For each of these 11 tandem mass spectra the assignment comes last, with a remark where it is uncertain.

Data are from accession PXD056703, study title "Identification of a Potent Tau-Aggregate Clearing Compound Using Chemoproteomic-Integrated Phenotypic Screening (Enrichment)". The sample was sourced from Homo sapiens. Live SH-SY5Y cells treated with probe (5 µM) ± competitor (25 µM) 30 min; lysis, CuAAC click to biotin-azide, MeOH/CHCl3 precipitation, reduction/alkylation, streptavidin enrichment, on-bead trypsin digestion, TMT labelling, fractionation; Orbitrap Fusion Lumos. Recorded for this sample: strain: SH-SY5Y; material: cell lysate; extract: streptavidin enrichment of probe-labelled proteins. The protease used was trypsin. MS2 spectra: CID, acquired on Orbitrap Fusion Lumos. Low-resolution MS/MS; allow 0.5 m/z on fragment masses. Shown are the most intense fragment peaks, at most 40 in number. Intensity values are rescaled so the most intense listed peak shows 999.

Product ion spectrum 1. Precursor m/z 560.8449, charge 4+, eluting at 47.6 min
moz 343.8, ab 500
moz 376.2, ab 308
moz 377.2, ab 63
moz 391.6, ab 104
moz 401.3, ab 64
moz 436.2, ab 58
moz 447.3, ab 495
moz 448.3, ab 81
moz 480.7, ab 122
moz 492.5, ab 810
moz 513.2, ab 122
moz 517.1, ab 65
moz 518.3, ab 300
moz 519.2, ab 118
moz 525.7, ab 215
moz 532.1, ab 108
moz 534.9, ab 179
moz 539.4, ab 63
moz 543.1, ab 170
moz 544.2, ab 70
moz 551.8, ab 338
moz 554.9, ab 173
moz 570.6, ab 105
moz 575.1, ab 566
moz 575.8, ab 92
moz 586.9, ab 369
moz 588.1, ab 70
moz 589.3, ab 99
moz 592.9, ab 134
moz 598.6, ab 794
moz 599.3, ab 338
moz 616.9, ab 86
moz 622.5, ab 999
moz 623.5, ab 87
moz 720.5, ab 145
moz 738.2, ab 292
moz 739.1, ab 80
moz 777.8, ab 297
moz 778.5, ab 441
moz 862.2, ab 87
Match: K[+229.1629]SSPSVK[+229.1629]PAVDPAAAK[+229.1629] (favoured, 80%); or [+229.1629]-KSSPSVK[+229.1629]PAVDPAAAK[+229.1629] (outside chance, 15%)
Positional isomers that this scan does not fully resolve.
Peak annotations for the first candidate: 376.2: y1; 447.3: y2; 518.3: y3; 589.3: y4; 343.8: y5²⁺; 401.3: y6²⁺; 534.9: y9²⁺; 570.6: y13³⁺; 586.9: b7²⁺; 720.5: b10²⁺; 480.7: b10³⁺; 777.8: b11²⁺; 862.2: b13²⁺; 575.1: b13³⁺; 377.2: y1 isotope; 448.3: y2 isotope; 519.2: y3 isotope

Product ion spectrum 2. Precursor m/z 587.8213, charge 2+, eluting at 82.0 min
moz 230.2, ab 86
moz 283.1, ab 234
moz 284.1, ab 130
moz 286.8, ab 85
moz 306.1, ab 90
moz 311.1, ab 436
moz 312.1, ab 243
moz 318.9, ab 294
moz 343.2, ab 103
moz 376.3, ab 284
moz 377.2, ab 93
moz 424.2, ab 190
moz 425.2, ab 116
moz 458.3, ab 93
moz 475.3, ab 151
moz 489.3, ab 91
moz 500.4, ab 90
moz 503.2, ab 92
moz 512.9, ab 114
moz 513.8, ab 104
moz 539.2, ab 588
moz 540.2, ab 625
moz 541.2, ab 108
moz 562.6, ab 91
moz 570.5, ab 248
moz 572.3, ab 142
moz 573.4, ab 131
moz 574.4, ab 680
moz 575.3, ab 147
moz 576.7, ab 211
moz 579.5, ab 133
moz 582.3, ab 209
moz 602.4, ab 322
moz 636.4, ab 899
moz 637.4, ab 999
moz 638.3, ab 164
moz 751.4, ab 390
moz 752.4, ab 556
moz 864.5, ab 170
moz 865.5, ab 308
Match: FYIDPYK[+229.1629] (secure, 98%)
Molecular formula: C56[13C]4H84N9[15N]O14
Bonds covered: 4 of 6
Peak annotations: 376.3: y1; 636.4: y3; 751.4: y4; 864.5: y5; 311.1: b2; 424.2: b3; 283.1: a2; 539.2: b4 or y2; 377.2: y1 isotope

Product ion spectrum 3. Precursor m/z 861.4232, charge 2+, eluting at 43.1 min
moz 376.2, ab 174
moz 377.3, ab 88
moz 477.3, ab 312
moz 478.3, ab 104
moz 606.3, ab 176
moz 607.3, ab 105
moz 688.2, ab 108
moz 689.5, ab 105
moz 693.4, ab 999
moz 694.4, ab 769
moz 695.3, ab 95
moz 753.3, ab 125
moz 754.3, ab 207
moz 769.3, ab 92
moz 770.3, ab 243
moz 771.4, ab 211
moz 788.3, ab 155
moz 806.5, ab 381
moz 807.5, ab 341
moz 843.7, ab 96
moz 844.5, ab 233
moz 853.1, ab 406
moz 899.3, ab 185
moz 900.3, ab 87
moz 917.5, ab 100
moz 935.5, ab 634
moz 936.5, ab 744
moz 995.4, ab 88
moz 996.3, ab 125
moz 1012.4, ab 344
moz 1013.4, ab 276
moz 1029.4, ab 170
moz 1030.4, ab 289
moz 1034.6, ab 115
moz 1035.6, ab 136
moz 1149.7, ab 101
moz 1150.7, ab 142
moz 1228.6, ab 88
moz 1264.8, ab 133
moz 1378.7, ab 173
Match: NTENNDVEISETK[+229.1629] (secure, 99%)
Molecular formula: C67[13C]4H117N18[15N]O30
Bonds covered: 9 of 12
Peak annotations: 376.2: y1; 477.3: y2; 606.3: y3; 693.4: y4; 806.5: y5; 935.5: y6; 1034.6: y7; 1149.7: y8; 754.3: y11²⁺; 688.2: b6; 1029.4: b9; 917.5: y6-H2O; 769.3: b7-H2O; 770.3: b7-NH3; 899.3: b8-NH3; 1012.4: b9-NH3; 1228.6: b11-NH3; 478.3: y2 isotope; 900.3: b8-NH3 isotope; 1013.4: b9-NH3 isotope

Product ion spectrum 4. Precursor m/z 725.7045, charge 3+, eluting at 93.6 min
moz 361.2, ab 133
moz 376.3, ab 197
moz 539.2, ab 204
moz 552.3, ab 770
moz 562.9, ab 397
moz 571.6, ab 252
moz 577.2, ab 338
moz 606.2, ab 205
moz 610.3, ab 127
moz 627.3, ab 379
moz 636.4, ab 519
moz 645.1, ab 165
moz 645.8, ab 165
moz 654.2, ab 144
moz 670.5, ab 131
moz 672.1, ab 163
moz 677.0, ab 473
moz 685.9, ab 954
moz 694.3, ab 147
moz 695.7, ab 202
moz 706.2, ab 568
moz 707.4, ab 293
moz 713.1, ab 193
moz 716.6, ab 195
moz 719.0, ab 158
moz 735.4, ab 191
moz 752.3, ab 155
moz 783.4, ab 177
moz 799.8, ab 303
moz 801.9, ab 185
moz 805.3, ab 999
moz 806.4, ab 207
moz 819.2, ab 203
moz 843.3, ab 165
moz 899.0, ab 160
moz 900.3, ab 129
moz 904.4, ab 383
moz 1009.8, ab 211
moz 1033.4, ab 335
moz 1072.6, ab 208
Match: EGQEEVLK[+229.1629]EVVESEGER (secure, 99%)
Molecular formula: C88[13C]4H152N23[15N]O36
Bonds covered: 10 of 16
Peak annotations: 361.2: y3; 577.2: y5; 706.2: y6; 805.3: y7; 904.4: y8; 1033.4: y9; 695.7: y10²⁺; 752.3: y11²⁺; 801.9: y12²⁺; 672.1: b6; 571.6: b8²⁺; 636.4: b9²⁺; 685.9: b10²⁺; 735.4: b11²⁺; 799.8: b12²⁺; 843.3: b13²⁺; 654.2: b6-H2O; 562.9: b8-H2O²⁺; 627.3: b9-H2O²⁺; 899.0: b14-H2O²⁺; 707.4: y6 isotope; 806.4: y7 isotope

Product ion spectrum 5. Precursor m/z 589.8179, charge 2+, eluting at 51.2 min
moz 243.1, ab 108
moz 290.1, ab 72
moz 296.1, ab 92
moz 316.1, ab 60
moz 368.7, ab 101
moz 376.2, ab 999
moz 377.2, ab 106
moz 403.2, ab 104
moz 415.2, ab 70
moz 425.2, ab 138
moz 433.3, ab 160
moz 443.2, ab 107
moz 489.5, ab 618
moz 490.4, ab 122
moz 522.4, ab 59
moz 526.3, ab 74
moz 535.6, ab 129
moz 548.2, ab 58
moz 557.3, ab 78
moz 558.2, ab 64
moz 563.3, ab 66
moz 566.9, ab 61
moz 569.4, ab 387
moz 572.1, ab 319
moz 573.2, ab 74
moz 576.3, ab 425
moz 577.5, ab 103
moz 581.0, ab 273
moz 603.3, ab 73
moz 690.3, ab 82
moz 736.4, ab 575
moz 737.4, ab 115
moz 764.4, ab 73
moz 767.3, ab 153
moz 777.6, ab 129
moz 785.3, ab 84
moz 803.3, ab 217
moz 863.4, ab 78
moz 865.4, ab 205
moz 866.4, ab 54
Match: EALEC[+57.0215]SLK[+229.1629] (secure, 99%)
Molecular formula: C47[13C]4H88N11[15N]O17S
Bonds covered: 5 of 7
Peak annotations: 376.2: y1; 576.3: y3; 736.4: y4; 368.7: y4²⁺; 865.4: y5; 433.3: y5²⁺; 443.2: b4; 603.3: b5; 690.3: b6; 803.3: b7; 296.1: b3-H2O; 425.2: b4-H2O; 785.3: b7-H2O; 415.2: a4; 489.5: y2 or y6²⁺; 581.0: p-H2O²⁺; 377.2: y1 isotope; 577.5: y3 isotope; 737.4: y4 isotope; 866.4: y5 isotope

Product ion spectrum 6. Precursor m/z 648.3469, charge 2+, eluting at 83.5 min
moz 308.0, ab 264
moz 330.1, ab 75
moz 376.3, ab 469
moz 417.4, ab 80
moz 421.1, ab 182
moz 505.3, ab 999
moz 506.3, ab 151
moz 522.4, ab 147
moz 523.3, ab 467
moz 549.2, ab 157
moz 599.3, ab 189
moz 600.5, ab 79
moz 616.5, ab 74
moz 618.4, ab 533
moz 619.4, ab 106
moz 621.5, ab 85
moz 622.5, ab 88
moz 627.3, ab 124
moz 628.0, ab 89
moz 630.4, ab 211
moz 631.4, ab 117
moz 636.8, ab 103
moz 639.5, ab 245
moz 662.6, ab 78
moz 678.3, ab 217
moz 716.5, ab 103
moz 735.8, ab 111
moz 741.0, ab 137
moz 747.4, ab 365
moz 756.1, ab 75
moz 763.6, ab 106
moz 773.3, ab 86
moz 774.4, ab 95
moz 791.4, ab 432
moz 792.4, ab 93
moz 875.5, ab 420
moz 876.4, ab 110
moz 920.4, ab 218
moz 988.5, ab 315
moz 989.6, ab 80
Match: FC[+57.0215]IQEIEK[+229.1629] (secure, 99%)
Molecular formula: C55[13C]4H95N12[15N]O17S
Bonds covered: 6 of 7
Peak annotations: 376.3: y1; 505.3: y2; 618.4: y3; 747.4: y4; 875.5: y5; 988.5: y6; 308.0: b2; 421.1: b3; 549.2: b4; 678.3: b5; 791.4: b6; 920.4: b7; 773.3: b6-H2O; 774.4: b6-NH3; 639.5: p-H2O²⁺; 506.3: y2 isotope; 619.4: y3 isotope; 792.4: b6 isotope; 876.4: y5 isotope; 989.6: y6 isotope

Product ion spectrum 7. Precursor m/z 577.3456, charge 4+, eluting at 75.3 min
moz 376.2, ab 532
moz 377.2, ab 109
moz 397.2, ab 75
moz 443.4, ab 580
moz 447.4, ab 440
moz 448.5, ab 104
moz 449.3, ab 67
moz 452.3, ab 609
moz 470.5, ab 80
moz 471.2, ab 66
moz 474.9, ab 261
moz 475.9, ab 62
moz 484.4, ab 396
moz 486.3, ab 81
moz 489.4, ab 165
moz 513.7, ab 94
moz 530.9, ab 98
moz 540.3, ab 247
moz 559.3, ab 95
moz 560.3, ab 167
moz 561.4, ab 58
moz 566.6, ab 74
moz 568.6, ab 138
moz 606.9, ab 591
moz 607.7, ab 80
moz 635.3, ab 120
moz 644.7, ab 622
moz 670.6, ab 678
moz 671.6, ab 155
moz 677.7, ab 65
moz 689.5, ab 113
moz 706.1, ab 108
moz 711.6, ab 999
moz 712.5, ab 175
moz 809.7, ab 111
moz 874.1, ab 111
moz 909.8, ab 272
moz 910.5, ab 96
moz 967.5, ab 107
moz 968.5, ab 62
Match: FQEHIIQAPK[+229.1629]PVEAIK[+229.1629] (secure, 99%)
Molecular formula: C102[13C]8H178N24[15N]2O27
Bonds covered: 9 of 15
Peak annotations: 376.2: y1; 489.4: y2; 560.3: y3; 689.5: y4; 443.4: y6²⁺; 670.6: y8²⁺; 447.4: y8³⁺; 706.1: y9²⁺; 513.7: y10³⁺; 677.7: y14³⁺; 967.5: b8; 484.4: b8²⁺; 711.6: b10²⁺; 474.9: b10³⁺; 809.7: b12²⁺; 540.3: b12³⁺; 909.8: b14²⁺; 606.9: b14³⁺; 644.7: b15³⁺; 874.1: b13²⁺ or y12-H2O²⁺; 561.4: y3 isotope; 968.5: b8 isotope

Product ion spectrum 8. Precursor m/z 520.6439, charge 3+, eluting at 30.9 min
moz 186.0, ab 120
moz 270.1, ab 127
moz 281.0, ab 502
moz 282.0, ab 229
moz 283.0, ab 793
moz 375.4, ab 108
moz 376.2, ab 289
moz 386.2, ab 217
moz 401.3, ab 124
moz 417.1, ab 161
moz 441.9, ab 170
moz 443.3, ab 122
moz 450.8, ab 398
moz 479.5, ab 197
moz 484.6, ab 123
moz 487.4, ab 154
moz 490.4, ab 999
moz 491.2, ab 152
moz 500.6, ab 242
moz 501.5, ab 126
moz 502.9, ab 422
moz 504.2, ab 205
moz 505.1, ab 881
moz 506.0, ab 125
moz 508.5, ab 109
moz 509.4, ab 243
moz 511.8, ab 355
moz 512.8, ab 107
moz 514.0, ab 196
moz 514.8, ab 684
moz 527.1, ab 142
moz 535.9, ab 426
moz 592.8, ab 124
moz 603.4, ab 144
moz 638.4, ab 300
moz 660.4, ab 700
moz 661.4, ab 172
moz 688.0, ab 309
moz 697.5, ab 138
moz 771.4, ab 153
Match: GQVK[+229.1629]EEGINK[+229.1629] (secure, 99%)
Molecular formula: C62[13C]8H120N16[15N]2O21
Bonds covered: 7 of 9
Peak annotations: 376.2: y1; 490.4: y2; 603.4: y3; 660.4: y4; 638.4: y7²⁺; 688.0: y8²⁺; 186.0: b2; 771.4: b5; 450.8: b6²⁺; 479.5: b7²⁺; 535.9: b8²⁺; 592.8: b9²⁺; 441.9: b6-H2O²⁺; 386.2: b5²⁺ or y5-H2O²⁺; 514.8: p-H2O³⁺; 491.2: y2 isotope; 661.4: y4 isotope

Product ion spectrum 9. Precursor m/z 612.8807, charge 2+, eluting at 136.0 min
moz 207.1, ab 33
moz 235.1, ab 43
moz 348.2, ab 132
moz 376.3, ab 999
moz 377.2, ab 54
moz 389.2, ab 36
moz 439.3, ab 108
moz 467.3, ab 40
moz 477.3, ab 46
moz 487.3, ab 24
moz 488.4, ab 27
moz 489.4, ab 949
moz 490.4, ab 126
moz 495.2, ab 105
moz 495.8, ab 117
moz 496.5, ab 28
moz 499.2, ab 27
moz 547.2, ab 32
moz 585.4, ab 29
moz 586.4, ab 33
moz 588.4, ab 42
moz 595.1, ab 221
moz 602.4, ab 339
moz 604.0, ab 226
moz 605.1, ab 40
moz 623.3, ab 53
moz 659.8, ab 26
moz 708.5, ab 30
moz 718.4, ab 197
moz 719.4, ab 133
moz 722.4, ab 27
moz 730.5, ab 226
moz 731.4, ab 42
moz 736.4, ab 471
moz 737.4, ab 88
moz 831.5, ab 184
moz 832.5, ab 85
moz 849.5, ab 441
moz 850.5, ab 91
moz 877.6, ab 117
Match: SFLFQLLK[+229.1629] (secure, 99%)
Molecular formula: C58[13C]4H98N11[15N]O13
Bonds covered: 6 of 7
Peak annotations: 376.3: y1; 489.4: y2; 602.4: y3; 730.5: y4; 877.6: y5; 439.3: y5²⁺; 495.8: y6²⁺; 235.1: b2; 348.2: b3; 495.2: b4; 623.3: b5; 736.4: b6; 849.5: b7; 585.4: y3-NH3; 477.3: b4-H2O; 718.4: b6-H2O; 831.5: b7-H2O; 207.1: a2; 467.3: a4; 708.5: a6; 604.0: p-H2O²⁺; 377.2: y1 isotope; 490.4: y2 isotope; 731.4: y4 isotope; 737.4: b6 isotope; 850.5: b7 isotope

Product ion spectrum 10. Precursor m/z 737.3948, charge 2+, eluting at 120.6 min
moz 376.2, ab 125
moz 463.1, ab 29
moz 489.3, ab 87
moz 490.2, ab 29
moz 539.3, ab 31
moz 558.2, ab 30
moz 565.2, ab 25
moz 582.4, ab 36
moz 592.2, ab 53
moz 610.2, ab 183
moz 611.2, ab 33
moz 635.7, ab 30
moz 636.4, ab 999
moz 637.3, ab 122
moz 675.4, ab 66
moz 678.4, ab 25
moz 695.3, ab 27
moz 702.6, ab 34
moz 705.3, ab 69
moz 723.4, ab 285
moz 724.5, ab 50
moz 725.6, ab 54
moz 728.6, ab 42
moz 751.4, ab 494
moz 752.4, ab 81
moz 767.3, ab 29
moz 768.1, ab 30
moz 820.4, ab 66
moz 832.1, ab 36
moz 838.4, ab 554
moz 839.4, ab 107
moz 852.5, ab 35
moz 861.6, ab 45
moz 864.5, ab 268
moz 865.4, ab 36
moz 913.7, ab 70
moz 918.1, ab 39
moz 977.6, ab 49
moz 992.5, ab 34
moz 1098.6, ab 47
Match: FSDFLLDPYK[+229.1629] (secure, 99%)
Molecular formula: C69[13C]4H105N12[15N]O19
Bonds covered: 6 of 9
Peak annotations: 376.2: y1; 539.3: y2; 636.4: y3; 751.4: y4; 864.5: y5; 977.6: y6; 489.3: y6²⁺; 610.2: b5; 723.4: b6; 838.4: b7; 1098.6: b9; 592.2: b5-H2O; 705.3: b6-H2O; 820.4: b7-H2O; 582.4: a5; 611.2: b5 isotope; 637.3: y3 isotope; 724.5: b6 isotope; 752.4: y4 isotope; 839.4: b7 isotope; 865.4: y5 isotope

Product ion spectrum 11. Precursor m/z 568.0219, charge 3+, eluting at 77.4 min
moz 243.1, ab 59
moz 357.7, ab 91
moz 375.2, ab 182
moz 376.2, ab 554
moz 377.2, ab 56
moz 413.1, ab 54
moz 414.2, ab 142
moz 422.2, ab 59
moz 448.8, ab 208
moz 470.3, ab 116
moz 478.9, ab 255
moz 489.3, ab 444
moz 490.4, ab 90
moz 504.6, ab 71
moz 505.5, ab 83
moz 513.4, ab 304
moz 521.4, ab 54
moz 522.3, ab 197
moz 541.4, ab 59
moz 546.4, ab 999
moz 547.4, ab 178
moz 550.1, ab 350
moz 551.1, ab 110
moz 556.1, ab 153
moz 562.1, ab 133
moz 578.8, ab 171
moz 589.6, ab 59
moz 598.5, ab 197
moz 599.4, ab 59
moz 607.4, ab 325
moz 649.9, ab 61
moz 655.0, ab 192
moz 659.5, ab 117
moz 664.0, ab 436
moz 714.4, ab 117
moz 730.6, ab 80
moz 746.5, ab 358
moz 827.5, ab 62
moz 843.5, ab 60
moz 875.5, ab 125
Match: IENK[+229.1629]IESIGLK[+229.1629] (secure, 99%)
Molecular formula: C71[13C]8H138N16[15N]2O22
Bonds covered: 8 of 10
Peak annotations: 376.2: y1; 489.3: y2; 546.4: y3; 659.5: y4; 746.5: y5; 875.5: y6; 730.6: y9²⁺; 243.1: b2; 714.4: b4; 357.7: b4²⁺; 827.5: b5; 414.2: b5²⁺; 478.9: b6²⁺; 522.3: b7²⁺; 578.8: b8²⁺; 607.4: b9²⁺; 664.0: b10²⁺; 513.4: b7-H2O²⁺; 598.5: b9-H2O²⁺; 655.0: b10-H2O²⁺; 562.1: p-H2O³⁺; 377.2: y1 isotope; 490.4: y2 isotope; 547.4: y3 isotope